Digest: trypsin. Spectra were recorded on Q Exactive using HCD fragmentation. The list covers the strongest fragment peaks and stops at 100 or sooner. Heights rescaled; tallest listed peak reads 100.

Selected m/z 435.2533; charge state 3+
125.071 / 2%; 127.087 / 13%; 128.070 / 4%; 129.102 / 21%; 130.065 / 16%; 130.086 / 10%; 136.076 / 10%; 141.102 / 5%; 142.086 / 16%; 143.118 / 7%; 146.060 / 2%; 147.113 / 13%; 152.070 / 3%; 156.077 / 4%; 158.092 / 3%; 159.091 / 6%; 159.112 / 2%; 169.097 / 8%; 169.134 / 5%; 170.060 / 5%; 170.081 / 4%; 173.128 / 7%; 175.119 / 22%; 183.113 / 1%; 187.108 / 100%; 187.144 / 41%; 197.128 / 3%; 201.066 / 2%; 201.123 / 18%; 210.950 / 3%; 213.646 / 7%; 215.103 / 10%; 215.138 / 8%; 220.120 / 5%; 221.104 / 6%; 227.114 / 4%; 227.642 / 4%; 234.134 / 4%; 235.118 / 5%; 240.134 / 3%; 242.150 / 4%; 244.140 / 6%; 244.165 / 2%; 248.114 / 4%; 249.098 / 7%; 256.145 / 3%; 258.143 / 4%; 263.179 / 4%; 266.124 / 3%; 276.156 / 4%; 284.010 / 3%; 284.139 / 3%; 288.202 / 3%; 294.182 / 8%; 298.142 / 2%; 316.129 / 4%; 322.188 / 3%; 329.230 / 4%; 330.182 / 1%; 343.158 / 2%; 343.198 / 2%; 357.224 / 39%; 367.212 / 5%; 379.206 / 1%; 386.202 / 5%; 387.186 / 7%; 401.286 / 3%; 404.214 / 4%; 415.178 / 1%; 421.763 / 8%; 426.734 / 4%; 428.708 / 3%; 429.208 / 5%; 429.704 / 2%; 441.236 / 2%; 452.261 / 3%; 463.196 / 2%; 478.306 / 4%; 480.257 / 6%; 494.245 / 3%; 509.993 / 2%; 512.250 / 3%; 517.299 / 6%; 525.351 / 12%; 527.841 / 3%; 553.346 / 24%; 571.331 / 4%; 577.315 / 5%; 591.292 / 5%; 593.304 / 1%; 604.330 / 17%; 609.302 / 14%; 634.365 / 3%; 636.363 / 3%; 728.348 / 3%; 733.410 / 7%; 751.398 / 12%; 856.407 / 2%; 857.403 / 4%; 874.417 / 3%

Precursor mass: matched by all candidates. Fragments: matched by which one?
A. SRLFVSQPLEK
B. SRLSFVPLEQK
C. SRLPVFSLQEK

Choice C, SRLPVFSLQEK. The b and y ions that match come to 4 for A, 5 for B and 10 for C.

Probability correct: 99%
Peak labels:
y1-H2O	129.102
y1-NH3	130.086
y1	147.113
b2-NH3	227.114
b4(2+)	227.642
b2	244.140
y2-H2O	258.143
y2	276.156
a3	329.230
b3	357.224
y3-H2O	386.202
y3-NH3	387.186
y3	404.214
y4	517.299
a5	525.351
b5	553.346
y5	604.330
y6	751.398